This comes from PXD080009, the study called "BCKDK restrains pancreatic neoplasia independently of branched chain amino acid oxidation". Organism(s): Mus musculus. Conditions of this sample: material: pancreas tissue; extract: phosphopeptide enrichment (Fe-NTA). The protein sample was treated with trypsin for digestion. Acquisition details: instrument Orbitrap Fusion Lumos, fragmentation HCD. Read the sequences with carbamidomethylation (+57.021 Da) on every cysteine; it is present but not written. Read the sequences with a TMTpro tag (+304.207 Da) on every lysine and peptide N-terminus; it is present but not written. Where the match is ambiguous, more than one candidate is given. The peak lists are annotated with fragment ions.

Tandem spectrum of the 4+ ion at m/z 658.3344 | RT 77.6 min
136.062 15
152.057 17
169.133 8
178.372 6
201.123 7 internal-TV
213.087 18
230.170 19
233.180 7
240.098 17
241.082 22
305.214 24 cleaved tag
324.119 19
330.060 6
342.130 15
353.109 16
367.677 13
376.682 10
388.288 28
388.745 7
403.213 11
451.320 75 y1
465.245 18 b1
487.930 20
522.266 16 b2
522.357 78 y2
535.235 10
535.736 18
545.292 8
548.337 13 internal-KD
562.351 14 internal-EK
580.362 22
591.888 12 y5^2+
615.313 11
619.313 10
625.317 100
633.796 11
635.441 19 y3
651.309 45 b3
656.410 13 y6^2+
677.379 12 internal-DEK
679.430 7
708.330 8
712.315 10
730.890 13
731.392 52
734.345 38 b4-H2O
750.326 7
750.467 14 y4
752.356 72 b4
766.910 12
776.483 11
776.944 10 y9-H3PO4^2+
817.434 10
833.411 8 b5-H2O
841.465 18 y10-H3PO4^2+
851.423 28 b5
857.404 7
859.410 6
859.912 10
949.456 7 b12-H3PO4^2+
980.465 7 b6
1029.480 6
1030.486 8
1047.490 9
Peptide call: CGETVES[Phospho]GDEKDLAK
Confidence in the match: 0.99
Mods: phosphorylation on S7
Molecular formula: C89[13C]21H184N21[15N]6O41PS
Monoisotopic mass: 2629.3128 Da
Error: -1.6 ppm
Explained intensity: 46%
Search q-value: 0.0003
Residues the ladder does not order: S7-D9